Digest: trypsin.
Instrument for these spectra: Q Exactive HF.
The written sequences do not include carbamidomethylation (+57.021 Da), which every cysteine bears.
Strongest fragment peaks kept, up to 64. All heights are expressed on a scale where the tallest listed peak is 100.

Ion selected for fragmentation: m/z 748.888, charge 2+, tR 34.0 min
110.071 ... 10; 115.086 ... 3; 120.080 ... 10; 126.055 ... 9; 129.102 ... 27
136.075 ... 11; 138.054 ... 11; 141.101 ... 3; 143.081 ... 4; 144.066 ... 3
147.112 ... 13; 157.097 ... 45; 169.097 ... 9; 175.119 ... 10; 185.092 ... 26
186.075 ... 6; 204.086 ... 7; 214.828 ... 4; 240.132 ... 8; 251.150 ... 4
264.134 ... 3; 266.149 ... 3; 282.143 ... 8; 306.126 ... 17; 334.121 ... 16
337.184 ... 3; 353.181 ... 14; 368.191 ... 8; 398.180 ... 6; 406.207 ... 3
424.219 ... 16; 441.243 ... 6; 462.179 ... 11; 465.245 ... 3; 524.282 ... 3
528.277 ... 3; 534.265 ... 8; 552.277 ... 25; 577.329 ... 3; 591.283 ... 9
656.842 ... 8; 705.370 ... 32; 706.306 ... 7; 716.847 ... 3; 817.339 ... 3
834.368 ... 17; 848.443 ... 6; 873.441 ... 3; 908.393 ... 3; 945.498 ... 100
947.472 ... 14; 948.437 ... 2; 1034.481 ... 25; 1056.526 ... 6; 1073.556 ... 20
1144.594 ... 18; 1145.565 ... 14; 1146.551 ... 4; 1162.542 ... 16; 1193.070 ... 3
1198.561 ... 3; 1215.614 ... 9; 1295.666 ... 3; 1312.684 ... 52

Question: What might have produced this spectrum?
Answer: SPPAAQPAAEITTSR (99%)

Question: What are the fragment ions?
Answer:
115.086 internal-AA-CO
141.101 internal-PA-CO
143.081 internal-AA
157.097 a(2)
169.097 internal-PA
175.119 y(1)
185.092 b(2)
240.132 internal-PAA
264.134 b(3)-H2O
266.149 internal-PPA
282.143 b(3)
337.184 internal-PPAA
353.181 b(4)
368.191 internal-PAAQ
406.207 b(5)-H2O
424.219 b(5)
465.245 internal-PPAAQ
524.282 a(6)
528.277 y(10)-H2O 2+
534.265 b(6)-H2O
552.277 b(6)
577.329 y(5)
656.842 y(13) 2+
705.370 y(14) 2+
848.443 y(8)
945.498 y(9)
1056.526 y(10)-NH3
1073.556 y(10)
1144.594 y(11)
1295.666 y(13)-NH3
1312.684 y(13)

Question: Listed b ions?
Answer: b2, b3, b4, b5 and b6.

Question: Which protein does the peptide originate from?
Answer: Protein stoned-B (A0A7M7TDC4), residues 309 to 323.